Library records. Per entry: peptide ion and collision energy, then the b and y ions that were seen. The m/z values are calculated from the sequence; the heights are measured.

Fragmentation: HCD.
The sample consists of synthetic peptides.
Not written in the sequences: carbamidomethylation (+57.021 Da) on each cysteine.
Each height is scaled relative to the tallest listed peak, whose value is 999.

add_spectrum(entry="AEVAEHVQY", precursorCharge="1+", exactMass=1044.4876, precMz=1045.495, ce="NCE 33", msms=[(201.087, 120, "b2+"), (300.155, 220, "b3+"), (310.140, 70, "y2+"), (371.193, 140, "b4+"), (409.208, 50, "y3+"), (500.235, 170, "b5+"), (546.267, 220, "y4+"), (637.294, 999, "b6+"), (675.310, 50, "y5+"), (736.362, 360, "b7+"), (746.347, 30, "y6+"), (845.415, 30, "y7+"), (864.421, 100, "b8+")])

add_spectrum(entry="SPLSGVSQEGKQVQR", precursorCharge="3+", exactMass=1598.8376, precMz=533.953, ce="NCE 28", msms=[(175.119, 20, "y1+"), (185.092, 180, "b2+"), (298.176, 90, "b3+"), (303.178, 10, "y2+"), (358.214, 30, "y6++"), (385.208, 50, "b4+"), (402.246, 20, "y3+"), (486.765, 10, "y8++"), (530.281, 150, "y9++"), (541.298, 10, "b6+"), (579.815, 60, "y10++"), (608.326, 380, "y11++"), (651.842, 999, "y12++"), (708.384, 559, "y13++"), (715.421, 40, "y6+"), (756.910, 30, "y14++"), (844.464, 20, "y7+"), (1059.554, 20, "y9+")])

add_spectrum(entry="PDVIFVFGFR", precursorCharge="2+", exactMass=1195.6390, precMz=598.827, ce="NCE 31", msms=[(175.119, 60, "y1+"), (213.087, 779, "b2+"), (312.155, 889, "b3+"), (322.187, 10, "y2+"), (379.209, 90, "y3+"), (425.239, 160, "b4+"), (526.277, 260, "y4+"), (572.308, 80, "b5+"), (625.346, 330, "y5+"), (671.376, 20, "b6+"), (772.414, 999, "y6+"), (885.498, 569, "y7+"), (984.567, 270, "y8+"), (1099.594, 260, "y9+")])

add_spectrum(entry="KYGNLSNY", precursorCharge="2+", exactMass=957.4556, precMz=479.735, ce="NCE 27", msms=[(182.081, 999, "y1+"), (292.166, 70, "b2+"), (296.124, 330, "y2+"), (332.177, 60, "b6++"), (383.156, 90, "y3+"), (463.230, 460, "b4+"), (576.314, 769, "b5+"), (663.346, 460, "b6+"), (777.389, 779, "b7+")])